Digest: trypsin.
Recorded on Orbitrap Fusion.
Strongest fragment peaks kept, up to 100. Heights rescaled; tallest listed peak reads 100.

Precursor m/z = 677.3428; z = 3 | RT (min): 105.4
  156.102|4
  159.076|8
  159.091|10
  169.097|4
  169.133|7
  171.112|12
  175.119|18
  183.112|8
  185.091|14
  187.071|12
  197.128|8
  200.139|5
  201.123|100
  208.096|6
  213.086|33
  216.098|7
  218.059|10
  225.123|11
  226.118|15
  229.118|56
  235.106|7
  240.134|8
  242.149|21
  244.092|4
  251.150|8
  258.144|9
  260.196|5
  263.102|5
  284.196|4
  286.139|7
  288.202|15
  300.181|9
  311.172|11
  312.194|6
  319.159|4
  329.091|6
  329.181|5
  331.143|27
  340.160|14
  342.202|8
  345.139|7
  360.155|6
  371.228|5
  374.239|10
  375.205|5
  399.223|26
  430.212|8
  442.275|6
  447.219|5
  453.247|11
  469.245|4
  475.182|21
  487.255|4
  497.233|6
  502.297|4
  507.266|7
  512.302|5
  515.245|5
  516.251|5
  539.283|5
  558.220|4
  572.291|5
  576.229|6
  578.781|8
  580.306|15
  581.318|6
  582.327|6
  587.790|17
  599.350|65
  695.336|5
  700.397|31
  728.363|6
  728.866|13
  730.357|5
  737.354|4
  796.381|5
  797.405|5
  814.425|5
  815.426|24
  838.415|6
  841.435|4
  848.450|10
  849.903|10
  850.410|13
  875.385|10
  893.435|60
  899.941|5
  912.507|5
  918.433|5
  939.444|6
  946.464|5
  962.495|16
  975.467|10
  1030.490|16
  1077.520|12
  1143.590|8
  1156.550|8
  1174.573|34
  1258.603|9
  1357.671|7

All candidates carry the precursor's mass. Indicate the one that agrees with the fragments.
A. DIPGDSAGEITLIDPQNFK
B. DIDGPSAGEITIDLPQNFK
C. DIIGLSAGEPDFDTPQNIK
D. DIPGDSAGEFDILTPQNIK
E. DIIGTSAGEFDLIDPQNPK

Answer: C

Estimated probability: 0.99
Matched peaks: 260.196 -> y2, 374.239 -> y3, 502.297 -> y4, 300.181 -> y5 2+, 700.397 -> y6, 815.426 -> y7, 962.495 -> y8, 1077.520 -> y9, 1174.573 -> y10, 587.790 -> y10 2+, 229.118 -> b2, 342.202 -> b3, 399.223 -> b4, 512.302 -> b5, 582.327 -> y5-NH3, 578.781 -> y10-H2O 2+, 201.123 -> a2, 371.228 -> a4, 216.098 -> int(SAG), 240.134 -> int(GLS-H2O), 258.144 -> int(GLS), 284.196 -> int(IIG), 329.181 -> int(GLSA), 340.160 -> int(PQN), 345.139 -> int(SAGE), 360.155 -> int(PDF), 453.247 -> int(PQNI), 475.182 -> int(PDFD), 576.229 -> int(PDFDT)